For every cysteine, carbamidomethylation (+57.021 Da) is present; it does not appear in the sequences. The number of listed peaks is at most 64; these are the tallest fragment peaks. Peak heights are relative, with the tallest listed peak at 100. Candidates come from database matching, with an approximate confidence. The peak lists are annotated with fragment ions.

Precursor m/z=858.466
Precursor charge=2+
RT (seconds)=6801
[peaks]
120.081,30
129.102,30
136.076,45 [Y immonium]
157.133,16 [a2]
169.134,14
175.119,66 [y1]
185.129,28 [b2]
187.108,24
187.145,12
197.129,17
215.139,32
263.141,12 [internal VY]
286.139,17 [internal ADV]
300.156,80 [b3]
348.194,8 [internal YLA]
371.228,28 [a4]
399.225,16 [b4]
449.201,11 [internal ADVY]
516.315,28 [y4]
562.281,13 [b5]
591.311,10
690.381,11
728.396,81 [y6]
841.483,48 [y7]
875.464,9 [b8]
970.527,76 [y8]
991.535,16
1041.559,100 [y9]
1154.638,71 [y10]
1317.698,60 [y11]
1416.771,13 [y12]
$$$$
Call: LADVYLAEIPDLLDR
Match probability: 99%
Also possible: none
Chemical formula: C78H126N18O25
Share of listed intensity explained: 81%
Bonds covered: 10 of 14
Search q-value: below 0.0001
Neutral mass: 1714.917 Da

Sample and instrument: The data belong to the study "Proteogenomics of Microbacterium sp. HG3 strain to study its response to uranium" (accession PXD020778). The biological material was derived from Microbacterium sp. Conditions of this sample: strain: HG3. Enzyme used for proteolysis: trypsin. For these measurements the instrument was Q Exactive HF.